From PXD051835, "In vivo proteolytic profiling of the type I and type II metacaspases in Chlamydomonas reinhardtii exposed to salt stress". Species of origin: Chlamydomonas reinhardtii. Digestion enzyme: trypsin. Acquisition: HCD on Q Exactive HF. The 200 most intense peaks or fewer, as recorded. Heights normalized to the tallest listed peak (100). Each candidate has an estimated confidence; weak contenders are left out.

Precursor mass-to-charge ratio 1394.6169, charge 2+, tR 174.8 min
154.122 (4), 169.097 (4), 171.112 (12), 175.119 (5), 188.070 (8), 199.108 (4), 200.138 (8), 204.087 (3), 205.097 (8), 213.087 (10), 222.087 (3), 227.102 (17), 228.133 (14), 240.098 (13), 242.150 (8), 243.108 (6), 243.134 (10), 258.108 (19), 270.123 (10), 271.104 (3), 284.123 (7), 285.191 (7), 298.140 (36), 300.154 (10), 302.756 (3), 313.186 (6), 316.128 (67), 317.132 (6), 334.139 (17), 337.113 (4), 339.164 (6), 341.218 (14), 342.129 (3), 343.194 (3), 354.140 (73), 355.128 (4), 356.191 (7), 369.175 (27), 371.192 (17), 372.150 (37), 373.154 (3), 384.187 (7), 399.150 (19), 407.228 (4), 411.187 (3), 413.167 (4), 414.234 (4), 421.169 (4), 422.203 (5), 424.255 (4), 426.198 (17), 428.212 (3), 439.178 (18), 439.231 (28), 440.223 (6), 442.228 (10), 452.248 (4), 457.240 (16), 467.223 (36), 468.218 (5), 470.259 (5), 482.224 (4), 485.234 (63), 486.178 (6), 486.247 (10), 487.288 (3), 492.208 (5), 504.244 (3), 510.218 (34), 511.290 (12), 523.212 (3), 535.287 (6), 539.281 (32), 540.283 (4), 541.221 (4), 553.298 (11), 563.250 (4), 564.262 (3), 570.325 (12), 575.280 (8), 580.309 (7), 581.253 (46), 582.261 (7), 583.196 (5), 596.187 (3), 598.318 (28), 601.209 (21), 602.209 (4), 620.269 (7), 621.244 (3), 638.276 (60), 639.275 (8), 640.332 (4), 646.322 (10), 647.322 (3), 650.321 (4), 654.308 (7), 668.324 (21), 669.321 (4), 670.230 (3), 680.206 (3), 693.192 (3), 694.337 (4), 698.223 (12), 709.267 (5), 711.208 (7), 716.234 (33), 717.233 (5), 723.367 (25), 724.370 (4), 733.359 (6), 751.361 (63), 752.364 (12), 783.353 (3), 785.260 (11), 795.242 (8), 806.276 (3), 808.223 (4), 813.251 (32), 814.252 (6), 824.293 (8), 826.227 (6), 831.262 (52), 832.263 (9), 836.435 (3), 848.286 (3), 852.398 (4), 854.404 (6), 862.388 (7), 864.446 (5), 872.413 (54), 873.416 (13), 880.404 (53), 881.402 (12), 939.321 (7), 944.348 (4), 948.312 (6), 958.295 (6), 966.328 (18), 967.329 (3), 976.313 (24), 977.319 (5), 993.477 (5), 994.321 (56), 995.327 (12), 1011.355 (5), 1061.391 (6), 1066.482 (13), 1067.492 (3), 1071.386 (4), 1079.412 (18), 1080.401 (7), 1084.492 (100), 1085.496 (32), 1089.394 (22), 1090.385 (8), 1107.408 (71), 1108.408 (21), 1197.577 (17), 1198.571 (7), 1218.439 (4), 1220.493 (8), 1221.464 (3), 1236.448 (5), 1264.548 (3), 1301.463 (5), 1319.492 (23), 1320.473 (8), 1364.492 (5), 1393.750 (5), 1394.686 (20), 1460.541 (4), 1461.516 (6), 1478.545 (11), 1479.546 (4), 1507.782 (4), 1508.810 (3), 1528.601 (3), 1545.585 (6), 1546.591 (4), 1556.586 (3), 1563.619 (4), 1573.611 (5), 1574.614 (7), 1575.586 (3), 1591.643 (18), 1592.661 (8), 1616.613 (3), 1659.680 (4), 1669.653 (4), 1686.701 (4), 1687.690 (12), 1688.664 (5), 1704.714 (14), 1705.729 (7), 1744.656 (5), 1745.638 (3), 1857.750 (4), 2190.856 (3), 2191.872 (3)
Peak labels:
mz,ion
205.097,y1 +W
334.139,y2 +E
504.244,y4 +GI
575.280,y5 +A
646.322,y6 +A
872.413,y8 +PE
1084.492,y10 +PD
1197.577,y11 +I
258.108,b2 +EQ
372.150,b3 +N
485.234,b4 +L
598.318,b5 +I
1591.643,b14
1704.714,b15 +I
316.128,y2-H2O
854.404,y8-H2O
240.098,b2-H2O
354.140,b3-H2O
355.128,b3-NH3
467.223,b4-H2O
580.309,b5-H2O
1573.611,b14-H2O
1574.614,b14-NH3
1686.701,b15-H2O
1687.690,b15-NH3
457.240,a4
570.325,a5
242.150,int. AGI
284.123,int. PAD
298.140,int. PEA
300.154,int. GIE
313.186,int. AAGI
341.218,int. NLI
342.129,int. DPE
356.191,int. QNL
369.175,int. PEAA
371.192,int. AGIE
399.150,int. PADD
413.167,int. DPEA
426.198,int. PEAAG
439.178,int. PDPE
510.218,int. PDPEA
539.281,int. PEAAGI
581.253,int. PDPEAA
601.209,int. PADDSD
317.132,y2-H2O M+1
373.154,b3 M+1
540.283,int. PEAAGI M+1
582.261,int. PDPEAA M+1
602.209,int. PADDSD M+1
647.322,y6 M+1
873.416,y8 M+1
1085.496,y10 M+1
1198.571,y11 M+1
1705.729,b15 M+1
Proposed sequence: EQNLIPADDSDDDYIPDPEAAGIEW
Reliability: highly likely
Precursor mass error: +5.6 ppm
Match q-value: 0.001
Order not shown by the fragments: E1-Q2, P6-Y14, P16-D17, P18-E19, G22-I23